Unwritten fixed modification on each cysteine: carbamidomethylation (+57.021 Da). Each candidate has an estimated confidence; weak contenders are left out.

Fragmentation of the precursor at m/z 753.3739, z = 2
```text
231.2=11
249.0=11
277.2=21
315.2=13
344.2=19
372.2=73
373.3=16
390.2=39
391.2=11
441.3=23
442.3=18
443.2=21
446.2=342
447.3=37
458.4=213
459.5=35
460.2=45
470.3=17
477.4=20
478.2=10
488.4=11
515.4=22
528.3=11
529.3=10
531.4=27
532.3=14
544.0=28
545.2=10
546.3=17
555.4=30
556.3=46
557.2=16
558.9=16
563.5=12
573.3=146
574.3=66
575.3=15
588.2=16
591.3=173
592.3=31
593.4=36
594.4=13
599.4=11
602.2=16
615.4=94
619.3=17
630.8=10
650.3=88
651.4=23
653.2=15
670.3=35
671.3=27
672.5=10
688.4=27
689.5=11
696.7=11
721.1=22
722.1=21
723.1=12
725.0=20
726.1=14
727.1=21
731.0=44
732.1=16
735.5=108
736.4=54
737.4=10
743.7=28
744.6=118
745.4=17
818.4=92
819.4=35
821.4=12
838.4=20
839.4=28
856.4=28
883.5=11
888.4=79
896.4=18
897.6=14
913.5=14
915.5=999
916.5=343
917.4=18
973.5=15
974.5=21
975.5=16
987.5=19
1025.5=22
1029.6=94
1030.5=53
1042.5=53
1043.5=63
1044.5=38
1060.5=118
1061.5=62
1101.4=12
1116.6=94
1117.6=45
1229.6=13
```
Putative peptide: EFLSNPPAGFPSSR
Conf.: secure
Mods: none
Explained intensity: 73%
Order not fixed by the main ion series: E1-F2, P7-A8, P11-R14
Matched peaks:
* 446.2 = y4
* 593.4 = y5
* 650.3 = y6
* 818.4 = y8
* 915.5 = y9
* 458.4 = y9^2
* 1029.6 = y10
* 515.4 = y10^2
* 1116.6 = y11
* 615.4 = y12^2
* 277.2 = b2
* 390.2 = b3
* 591.3 = b5
* 688.4 = b6
* 856.4 = b8
* 1060.5 = b10
* 372.2 = b3-H2O
* 573.3 = b5-H2O
* 670.3 = b6-H2O
* 839.4 = b8-NH3
* 1042.5 = b10-H2O
* 1043.5 = b10-NH3
* 744.6 = prec-H2O^2
* 373.3 = b3-H2O+i
* 391.2 = b3+i
* 447.3 = y4+i
* 592.3 = b5+i
* 594.4 = y5+i
* 651.4 = y6+i
* 689.5 = b6+i
* 819.4 = y8+i
* 916.5 = y9+i
* 1030.5 = y10+i
* 1044.5 = b10-NH3+i
* 1061.5 = b10+i
* 1117.6 = y11+i

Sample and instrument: Conditions of this sample: run type: standard; material: synthetic tryptic peptide pool. Which instrument and fragmentation? Orbitrap Fusion ETD and CID. Fragments were measured at unit resolution, so match them within 0.5 m/z. The sample consists of synthetic peptides.